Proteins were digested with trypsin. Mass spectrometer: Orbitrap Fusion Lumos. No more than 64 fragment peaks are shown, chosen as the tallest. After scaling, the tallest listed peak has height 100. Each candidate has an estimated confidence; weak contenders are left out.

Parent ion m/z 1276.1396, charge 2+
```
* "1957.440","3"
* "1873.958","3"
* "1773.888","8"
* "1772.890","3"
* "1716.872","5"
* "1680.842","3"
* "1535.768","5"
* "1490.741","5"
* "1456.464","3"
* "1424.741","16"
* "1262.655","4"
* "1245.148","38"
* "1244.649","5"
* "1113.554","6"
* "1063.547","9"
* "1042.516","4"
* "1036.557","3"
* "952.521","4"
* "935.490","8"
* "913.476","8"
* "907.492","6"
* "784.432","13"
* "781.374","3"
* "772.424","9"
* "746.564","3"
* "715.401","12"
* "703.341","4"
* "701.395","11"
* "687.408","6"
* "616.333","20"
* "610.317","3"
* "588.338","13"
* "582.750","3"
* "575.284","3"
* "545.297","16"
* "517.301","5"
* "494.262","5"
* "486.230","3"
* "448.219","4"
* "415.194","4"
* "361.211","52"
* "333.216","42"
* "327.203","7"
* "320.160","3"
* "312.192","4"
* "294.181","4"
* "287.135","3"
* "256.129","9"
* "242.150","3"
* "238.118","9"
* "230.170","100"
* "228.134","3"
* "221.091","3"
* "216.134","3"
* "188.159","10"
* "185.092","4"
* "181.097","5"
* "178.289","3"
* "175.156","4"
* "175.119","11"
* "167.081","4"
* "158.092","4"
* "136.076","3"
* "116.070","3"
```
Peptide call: [+229.1629]-MPSAVGYQPTLAEEM[+15.9949]GVLQER
ID confidence: very likely
Other contenders: -
Modified residues: a TMT 6/10/11-plex tag on the N-terminus and oxidation on M15
Elemental formula: C107[13C]4H180N27[15N]O36S2
Calculated monoisotopic mass: 2550.2661 Da
Mass error: -0.6 ppm
Explained intensity: 73%
Cleavages seen: 9 of 20
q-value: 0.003
Precursor neutral mass: 2550.265 Da
Peaks accounted for: 136.076: imm. Y, 158.092: y1-17, 175.119: y1, 228.134: internal-AVG, 230.170: cleaved tag, 238.118: internal-PSA-18, 256.129: internal-PSA, 287.135: y2-17, 294.181: internal-PTL-18, 312.192: internal-PTL, 320.160: internal-VGY, 333.216: a1, 361.211: b1, 415.194: y3-17, 448.219: internal-VGYQ, 517.301: a3, 545.297: b3, 575.284: internal-PSAVGY, 588.338: a4, 616.333: b4, 687.408: a5, 701.395: y6, 715.401: b5, 772.424: b6, 784.432: y7-64, 907.492: a7, 913.476: y8-64, 935.490: b7, 1042.516: y9-64, 1063.547: b8, 1113.554: y10-64, 1424.741: y13-64, 1772.890: y16-64